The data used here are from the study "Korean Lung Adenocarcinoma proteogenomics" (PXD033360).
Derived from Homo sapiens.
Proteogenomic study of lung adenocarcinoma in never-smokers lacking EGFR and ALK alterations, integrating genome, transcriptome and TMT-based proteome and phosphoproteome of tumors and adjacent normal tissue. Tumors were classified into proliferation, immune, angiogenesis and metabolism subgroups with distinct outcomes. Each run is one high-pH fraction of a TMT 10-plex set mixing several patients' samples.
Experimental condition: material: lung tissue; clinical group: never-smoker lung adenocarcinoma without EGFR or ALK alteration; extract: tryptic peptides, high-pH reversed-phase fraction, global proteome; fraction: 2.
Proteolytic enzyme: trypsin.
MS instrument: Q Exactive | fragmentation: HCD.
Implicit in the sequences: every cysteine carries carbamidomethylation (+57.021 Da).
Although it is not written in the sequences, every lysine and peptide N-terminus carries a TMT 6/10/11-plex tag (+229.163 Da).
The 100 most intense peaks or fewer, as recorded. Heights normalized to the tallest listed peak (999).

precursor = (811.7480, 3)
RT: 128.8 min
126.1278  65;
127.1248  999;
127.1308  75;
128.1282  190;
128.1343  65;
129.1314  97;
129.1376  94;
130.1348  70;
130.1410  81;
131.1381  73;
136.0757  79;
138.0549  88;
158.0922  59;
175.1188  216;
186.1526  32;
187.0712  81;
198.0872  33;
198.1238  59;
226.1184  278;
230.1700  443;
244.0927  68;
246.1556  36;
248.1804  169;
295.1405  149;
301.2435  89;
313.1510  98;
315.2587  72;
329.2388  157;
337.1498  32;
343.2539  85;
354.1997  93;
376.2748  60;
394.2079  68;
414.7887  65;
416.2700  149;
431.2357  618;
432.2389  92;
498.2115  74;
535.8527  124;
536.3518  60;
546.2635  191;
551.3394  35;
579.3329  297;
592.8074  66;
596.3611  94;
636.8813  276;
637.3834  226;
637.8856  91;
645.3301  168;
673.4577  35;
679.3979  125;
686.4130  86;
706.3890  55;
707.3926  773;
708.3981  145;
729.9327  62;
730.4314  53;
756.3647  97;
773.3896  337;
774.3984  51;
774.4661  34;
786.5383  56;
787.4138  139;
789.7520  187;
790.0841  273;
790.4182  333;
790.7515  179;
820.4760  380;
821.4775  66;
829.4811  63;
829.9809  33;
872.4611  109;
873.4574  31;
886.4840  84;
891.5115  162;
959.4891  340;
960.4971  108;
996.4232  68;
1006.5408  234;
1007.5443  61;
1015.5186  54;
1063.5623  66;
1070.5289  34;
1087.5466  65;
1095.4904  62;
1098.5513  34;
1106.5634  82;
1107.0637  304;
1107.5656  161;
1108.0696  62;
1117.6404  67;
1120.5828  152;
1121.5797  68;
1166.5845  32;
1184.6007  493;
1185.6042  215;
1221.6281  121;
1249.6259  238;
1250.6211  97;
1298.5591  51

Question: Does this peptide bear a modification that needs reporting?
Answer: The answer is no.

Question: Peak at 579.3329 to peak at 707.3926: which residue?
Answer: gap=128.0597; residue=glutamine (Q); residue mass=128.0586

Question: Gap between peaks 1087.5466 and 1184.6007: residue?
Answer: With a residue mass of 97.0528, proline (P) matches the gap of 97.0541.

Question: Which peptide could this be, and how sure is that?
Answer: VSYQLADGGEPQSVQVDGQAR (confidence 99%)

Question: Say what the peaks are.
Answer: 126.13 [reporter]; 127.12 [reporter]; 127.13 [reporter]; 128.13 [reporter]; 128.13 [reporter]; 129.13 [reporter]; 129.14 [reporter]; 130.13 [reporter]; 130.14 [reporter]; 131.14 [reporter]; 136.08 [imm(Y)]; 158.09 [y1-NH3]; 175.12 [y1]; 187.07 [int AD]; 198.12 [int PQ-CO]; 226.12 [int PQ]; 230.17 [tag ion]; 244.09 [int ADG]; 246.16 [y2]; 295.14 [int PQS-H2O]; 301.24 [a1]; 313.15 [int PQS]; 329.24 [b1]; 416.27 [b2]; 431.24 [y4]; 432.24 [y4 M+1]; 546.26 [y5]; 551.34 [a3]; 579.33 [b3]; 592.81 [y11^2]; 645.33 [y6]; 679.40 [a4]; 707.39 [b4]; 708.40 [b4 M+1]; 756.36 [y7-NH3]; 773.39 [y7]; 774.40 [y7 M+1]; 820.48 [b5]; 821.48 [b5 M+1]; 872.46 [y8]; 873.46 [y8 M+1]; 891.51 [b6]; 959.49 [y9]; 960.50 [y9 M+1]; 1006.54 [b7]; 1007.54 [b7 M+1]; 1063.56 [b8]; 1070.53 [y10-NH3]; 1087.55 [y10]; 1120.58 [b9]; 1121.58 [b9 M+1]; 1166.58 [y11-H2O]; 1184.60 [y11]; 1185.60 [y11 M+1]; 1221.63 [a10]; 1249.63 [b10]; 1250.62 [b10 M+1]

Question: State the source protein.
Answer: Tenascin-X (TNXB, P22105), residues 3788 to 3808.

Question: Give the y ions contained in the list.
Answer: y1, y2, y4, y5, y6, y7, y8, y9, y10 and y11.

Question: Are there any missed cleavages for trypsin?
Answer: No missed sites.